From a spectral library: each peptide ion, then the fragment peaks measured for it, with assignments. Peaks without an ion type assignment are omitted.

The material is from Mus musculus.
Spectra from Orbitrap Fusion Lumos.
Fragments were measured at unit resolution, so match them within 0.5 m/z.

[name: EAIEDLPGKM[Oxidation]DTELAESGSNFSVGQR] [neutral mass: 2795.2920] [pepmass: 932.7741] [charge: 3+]
1239.56 | 36.5% y(12) M+1;
1238.57 | 50.1% y(12);
1168.59 | 31.9% y(11) M+1;
1167.55 | 57.4% y(11);
1039.52 | 60.7% y(10) M+1;
1038.49 | 100.0% y(10);
952.47 | 46.3% y(9) M+1;
951.41 | 93.6% y(9);
914.47 | 29.5% b(17)-H2O^2;
807.34 | 28.9% y(7) or b(8)-H2O;
791.24 | 26.5% y(15)^2;
714.56 | 26.3% b(13)-H2O^2;
693.37 | 61.3% y(6);
677.37 | 23.4% y(19)^3;
558.23 | 34.6% b(5);
546.21 | 48.5% y(5);
360.22 | 59.4% y(3);
314.10 | 34.3% b(3);
201.10 | 73.2% b(2);
183.08 | 57.4% b(2)-H2O;
175.12 | 62.1% y(1);
157.10 | 29.2% y(1)-H2O
Estimated confidence: near certain

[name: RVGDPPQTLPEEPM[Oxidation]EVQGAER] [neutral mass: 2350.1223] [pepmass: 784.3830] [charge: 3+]
1388.62 | 9.2% y(12) M+1;
1387.63 | 19.8% y(12);
1033.47 | 10.4% y(9) M+1;
1032.44 | 28.7% y(9);
965.47 | 9.5% b(9) M+1;
964.47 | 19.8% b(9);
851.38 | 17.0% b(8);
823.39 | 10.5% a(8);
789.38 | 7.3% y(7) M+1;
788.38 | 12.5% y(7);
750.36 | 10.4% b(7);
659.25 | 11.0% y(6);
560.29 | 13.4% y(5);
526.33 | 9.4% b(5) M+1;
525.26 | 21.1% b(5);
516.90 | 27.3% y(9)^2;
483.04 | 13.5% b(9)^2;
432.23 | 11.4% y(4);
429.22 | 25.6% b(4) M+1;
428.19 | 100.0% b(4);
426.29 | 31.4% b(8)^2;
311.55 | 9.2% b(6)^2;
304.15 | 9.7% y(2);
175.10 | 16.8% y(1)
Estimated confidence: near certain